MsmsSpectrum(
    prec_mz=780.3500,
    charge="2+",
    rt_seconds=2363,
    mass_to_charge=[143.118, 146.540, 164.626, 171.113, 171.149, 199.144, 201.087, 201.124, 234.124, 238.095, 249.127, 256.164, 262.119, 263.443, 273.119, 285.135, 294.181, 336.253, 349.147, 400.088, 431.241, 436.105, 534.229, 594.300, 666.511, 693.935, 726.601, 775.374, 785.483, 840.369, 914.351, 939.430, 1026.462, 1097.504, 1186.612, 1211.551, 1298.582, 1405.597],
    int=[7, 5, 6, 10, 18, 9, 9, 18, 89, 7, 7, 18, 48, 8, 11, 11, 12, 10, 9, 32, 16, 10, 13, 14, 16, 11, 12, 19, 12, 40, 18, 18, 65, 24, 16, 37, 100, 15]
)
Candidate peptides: {"NFSNASVMDYHFK": "high, 99%"}
Chemical formula: C70H98N18O21S; Share of listed intensity explained: 63%; Bond coverage: 9 of 12; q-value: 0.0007; Observed mass: 1558.685 Da; Order not fixed by the main ion series: N1-F2, M8-D9, F12-K13
Ion assignments:
234.124,a2
262.119,b2
273.119,internal-SNA
285.135,internal-HF
294.181,y2
349.147,b3
431.241,y3
534.229,b5
594.300,y4
840.369,y6
939.430,y7
1026.462,y8
1097.504,y9
1211.551,y10
1298.582,y11

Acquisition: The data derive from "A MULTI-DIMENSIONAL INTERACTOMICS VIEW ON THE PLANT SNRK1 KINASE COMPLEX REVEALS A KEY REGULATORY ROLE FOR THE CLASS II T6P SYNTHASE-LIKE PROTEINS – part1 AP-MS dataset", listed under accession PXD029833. The sample under study is from Arabidopsis thaliana. Proteolysis: trypsin.